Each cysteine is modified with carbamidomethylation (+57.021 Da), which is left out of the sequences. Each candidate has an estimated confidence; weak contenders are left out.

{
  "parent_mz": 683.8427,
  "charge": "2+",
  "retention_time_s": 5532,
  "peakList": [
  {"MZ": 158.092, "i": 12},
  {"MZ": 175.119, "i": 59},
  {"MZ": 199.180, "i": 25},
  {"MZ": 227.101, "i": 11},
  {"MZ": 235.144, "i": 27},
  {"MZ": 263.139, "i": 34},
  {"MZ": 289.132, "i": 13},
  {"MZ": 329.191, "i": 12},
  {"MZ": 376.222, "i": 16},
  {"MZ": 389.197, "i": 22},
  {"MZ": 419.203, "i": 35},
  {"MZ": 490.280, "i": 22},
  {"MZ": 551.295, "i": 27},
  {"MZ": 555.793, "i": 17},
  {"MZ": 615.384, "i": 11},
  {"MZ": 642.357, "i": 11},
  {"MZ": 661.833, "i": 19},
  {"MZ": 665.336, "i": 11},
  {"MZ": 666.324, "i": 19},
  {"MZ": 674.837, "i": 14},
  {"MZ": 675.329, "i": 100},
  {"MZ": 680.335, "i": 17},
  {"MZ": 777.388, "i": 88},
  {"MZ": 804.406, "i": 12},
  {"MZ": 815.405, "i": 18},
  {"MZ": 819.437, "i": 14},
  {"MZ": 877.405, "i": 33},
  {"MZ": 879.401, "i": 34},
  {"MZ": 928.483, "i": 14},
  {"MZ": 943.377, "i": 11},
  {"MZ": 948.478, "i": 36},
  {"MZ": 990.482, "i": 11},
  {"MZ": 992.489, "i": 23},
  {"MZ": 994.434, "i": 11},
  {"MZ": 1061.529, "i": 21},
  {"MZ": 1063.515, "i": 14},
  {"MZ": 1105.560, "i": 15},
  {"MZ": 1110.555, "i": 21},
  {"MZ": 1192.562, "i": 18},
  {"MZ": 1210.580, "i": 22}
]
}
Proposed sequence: RFDETVELAMR, 0.99
Modified residues: none
Calculated monoisotopic mass: 1365.6711 Da
Share of listed intensity explained: 45%
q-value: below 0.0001
Protein's organism: Aquifex aeolicus
Fragment ions:
* 175.12 = y1
* 490.28 = y4
* 819.44 = y7
* 948.48 = y8
* 1063.52 = y9
* 1210.58 = y10
* 419.20 = b3
* 877.41 = b7
* 990.48 = b8
* 1061.53 = b9
* 1192.56 = b10
* 158.09 = y1-NH3
* 289.13 = y2-NH3
* 674.84 = p-H2O^2
* 675.33 = p-NH3^2

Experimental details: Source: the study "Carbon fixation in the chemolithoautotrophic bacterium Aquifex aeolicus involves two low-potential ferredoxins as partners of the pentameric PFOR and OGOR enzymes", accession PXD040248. Species of origin: Aquifex aeolicus. Sample details: strain: VF5; material: cells; medium: SME mineral medium with thiosulfate under H2/CO2; time: late exponential phase; extract: total protein extract (5% SDS), S-Trap digestion. The protein sample was treated with trypsin for digestion. Spectra were recorded on Q Exactive using HCD fragmentation.